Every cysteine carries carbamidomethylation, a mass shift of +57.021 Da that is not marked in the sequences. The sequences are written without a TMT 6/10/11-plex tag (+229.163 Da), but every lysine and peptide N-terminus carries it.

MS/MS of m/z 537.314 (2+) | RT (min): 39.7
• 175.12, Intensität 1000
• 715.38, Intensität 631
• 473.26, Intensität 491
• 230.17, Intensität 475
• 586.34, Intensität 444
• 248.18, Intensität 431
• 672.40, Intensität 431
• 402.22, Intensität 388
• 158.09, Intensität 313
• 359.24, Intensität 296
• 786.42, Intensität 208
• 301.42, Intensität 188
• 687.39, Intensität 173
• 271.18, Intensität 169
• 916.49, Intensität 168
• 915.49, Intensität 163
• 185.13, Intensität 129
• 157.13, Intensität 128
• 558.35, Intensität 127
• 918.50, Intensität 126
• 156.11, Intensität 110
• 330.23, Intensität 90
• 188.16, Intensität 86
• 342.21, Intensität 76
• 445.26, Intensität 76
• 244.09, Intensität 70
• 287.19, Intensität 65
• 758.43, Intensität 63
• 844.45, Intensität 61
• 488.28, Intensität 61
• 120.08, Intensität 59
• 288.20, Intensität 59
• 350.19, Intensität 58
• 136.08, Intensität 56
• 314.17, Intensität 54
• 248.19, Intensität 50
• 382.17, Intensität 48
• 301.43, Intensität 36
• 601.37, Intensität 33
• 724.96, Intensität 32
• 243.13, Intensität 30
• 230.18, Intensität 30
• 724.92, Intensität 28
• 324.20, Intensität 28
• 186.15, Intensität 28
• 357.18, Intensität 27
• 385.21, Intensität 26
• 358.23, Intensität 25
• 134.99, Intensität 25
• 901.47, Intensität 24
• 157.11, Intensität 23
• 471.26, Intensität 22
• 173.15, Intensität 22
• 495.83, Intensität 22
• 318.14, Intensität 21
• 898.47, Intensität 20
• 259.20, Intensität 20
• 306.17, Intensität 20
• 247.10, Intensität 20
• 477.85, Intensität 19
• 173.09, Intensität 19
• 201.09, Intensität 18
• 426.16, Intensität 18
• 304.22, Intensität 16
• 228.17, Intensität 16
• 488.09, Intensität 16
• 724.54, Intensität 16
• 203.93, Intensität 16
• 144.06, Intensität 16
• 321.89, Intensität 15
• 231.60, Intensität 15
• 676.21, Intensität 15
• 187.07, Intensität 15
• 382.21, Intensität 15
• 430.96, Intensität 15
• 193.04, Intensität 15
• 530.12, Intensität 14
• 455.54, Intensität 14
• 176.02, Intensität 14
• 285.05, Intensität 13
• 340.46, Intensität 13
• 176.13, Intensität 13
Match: GDALEALR
Conf.: very high
Monoisotopic mass: 1072.6080 Da
Intensity explained: 71%
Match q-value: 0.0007
Source protein: Ubiquitin-associated domain-containing protein 2 (Ubac2, Q8R1K1)
Position in protein: 322-329
Residues whose order the peaks leave open: none
Assignments: 175.12 -> y1, 288.20 -> y2, 359.24 -> y3, 488.28 -> y4, 601.37 -> y5, 672.40 -> y6, 287.19 -> b1, 402.22 -> b2, 473.26 -> b3, 586.34 -> b4, 715.38 -> b5, 786.42 -> b6, 157.11 -> y1-H2O, 158.09 -> y1-NH3, 271.18 -> y2-NH3, 342.21 -> y3-NH3, 471.26 -> y4-NH3, 259.20 -> a1, 445.26 -> a3, 558.35 -> a4, 687.39 -> a5, 758.43 -> a6, 157.13 -> internal-AL-CO, 173.09 -> internal-EA-CO, 185.13 -> internal-AL, 187.07 -> internal-DA, 201.09 -> internal-EA, 243.13 -> internal-LE, 314.17 -> internal-ALE, 385.21 -> internal-ALEA, 230.17 -> whole tag

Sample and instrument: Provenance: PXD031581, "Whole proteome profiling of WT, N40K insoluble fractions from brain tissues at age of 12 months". The sample was obtained from Mus musculus. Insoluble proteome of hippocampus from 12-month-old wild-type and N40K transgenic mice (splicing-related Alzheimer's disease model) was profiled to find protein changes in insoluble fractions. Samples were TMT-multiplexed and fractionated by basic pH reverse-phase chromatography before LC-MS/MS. The sample: run type: fraction series; material: hippocampus; time: 12 months of age; extract: RIPA-insoluble fraction (8 M urea, 2% SDS); tmt mix: wild type and N40K transgenic; fraction: 35. Protein digestion was performed with trypsin. Setup: Q Exactive HF, HCD.